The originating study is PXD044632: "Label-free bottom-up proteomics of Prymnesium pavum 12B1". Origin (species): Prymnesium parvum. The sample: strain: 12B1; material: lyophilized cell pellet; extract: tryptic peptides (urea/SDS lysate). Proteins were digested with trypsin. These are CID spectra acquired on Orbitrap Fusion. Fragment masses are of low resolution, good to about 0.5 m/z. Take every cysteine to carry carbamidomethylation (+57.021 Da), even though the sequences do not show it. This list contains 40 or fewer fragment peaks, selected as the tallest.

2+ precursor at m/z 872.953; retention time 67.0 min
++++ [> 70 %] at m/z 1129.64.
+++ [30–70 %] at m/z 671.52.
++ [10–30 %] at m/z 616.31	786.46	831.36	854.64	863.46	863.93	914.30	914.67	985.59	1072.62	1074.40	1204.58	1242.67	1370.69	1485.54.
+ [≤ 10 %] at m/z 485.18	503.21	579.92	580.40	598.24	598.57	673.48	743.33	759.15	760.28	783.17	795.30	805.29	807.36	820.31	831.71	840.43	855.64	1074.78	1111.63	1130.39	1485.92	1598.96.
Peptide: STSVQIGSAQDPTNVIK 99%
Modifications: none; Chemical formula: C73H125N21O28; Matched intensity: 70%; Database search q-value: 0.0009; Protein match: VCBS repeat-containing protein (AB1Y20_021665, A0AB34JKC1); Residues: 518-534; Organism: Prymnesium parvum; Peptide ends: one end was not made by the enzyme; Residues whose order the peaks leave open: S1-V4, P12-V15
Assignments: 1129.64 y11; 671.52 y6; 863.93 precursor-H2O++; 786.46 y7; 1072.62 y10; 1242.67 y12; 985.59 y9; 616.31 b6; 914.30 y8; 1370.69 y13; 1074.40 b11; 831.36 b9; 1485.54 b15; 485.18 b5-H2O; 673.48 b7; 1111.63 y11-H2O; 743.33 b8-NH3; 1598.96 b16; 503.21 b5; 598.57 b6-H2O